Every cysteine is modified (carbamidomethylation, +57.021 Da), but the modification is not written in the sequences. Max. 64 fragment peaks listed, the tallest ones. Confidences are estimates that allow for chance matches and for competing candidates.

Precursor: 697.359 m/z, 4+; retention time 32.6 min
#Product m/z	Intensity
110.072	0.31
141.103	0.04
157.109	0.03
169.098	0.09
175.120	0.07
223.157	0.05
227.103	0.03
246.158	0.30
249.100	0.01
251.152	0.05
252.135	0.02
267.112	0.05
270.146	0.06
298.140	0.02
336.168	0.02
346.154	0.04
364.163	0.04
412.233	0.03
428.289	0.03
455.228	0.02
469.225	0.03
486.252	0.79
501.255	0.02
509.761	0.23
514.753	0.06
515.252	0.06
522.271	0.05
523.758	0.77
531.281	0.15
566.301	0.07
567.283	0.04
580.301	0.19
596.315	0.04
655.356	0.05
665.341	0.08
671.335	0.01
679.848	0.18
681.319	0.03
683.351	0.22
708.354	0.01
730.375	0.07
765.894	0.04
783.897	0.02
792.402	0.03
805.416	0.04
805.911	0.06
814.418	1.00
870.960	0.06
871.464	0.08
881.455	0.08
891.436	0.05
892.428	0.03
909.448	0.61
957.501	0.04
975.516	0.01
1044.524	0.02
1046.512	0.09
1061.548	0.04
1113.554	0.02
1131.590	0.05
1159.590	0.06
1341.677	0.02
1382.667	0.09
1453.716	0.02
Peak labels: 175.120: y1, 246.158: y2, 522.271: y4, 1061.548: y9, 531.281: y9^2, 679.848: y12^2, 730.375: y13^2, 765.894: y14^2, 814.418: y15^2, 870.960: y16^2, 792.402: y22^3, 412.233: b4, 596.315: b6, 683.351: b7, 909.448: b9, 455.228: b9^2, 1046.512: b10, 523.758: b10^2, 1159.590: b11, 580.301: b11^2, 157.109: y1-H2O, 957.501: y8-NH3, 1044.524: y9-NH3, 671.335: y12-NH3^2, 805.416: y15-H2O^2, 805.911: y15-NH3^2, 665.341: b7-H2O, 891.436: b9-H2O, 892.428: b9-NH3, 514.753: b10-H2O^2, 655.356: a7, 881.455: a9, 1131.590: a11, 141.103: int PA-CO, 169.098: int PA, 223.157: int HL-CO, 227.103: int PE, 249.100: int EH-H2O, 251.152: int HL, 252.135: int PAT-H2O, 267.112: int EH, 270.146: int PAT, 298.140: int PAE, 346.154: int PEH-H2O, 364.163: int PEH, 567.283: int PATPAE, 110.072: immonium H, 515.252: b10-H2O^2+i, 871.464: y16^2+i
First choice: RPASPSSPEHLPATPAESPAQRFEAR
Confidence in the match: 99%
Formula: C120H188N38O39; Calculated mass: 2785.3896 Da; Matched intensity: 80%; Bonds covered: 13 of 25; Protein: Sin3 histone deacetylase corepressor complex component SDS3 (SUDS3, Q9H7L9); Observed mass: 2785.407 Da; Residues the ladder does not order: R1-S4, P5-S6, P8-E9, P15-E17, S18-R22, F23-E24

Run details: Species: Homo sapiens. The proteins were cleaved with trypsin. The method of fragmentation was HCD.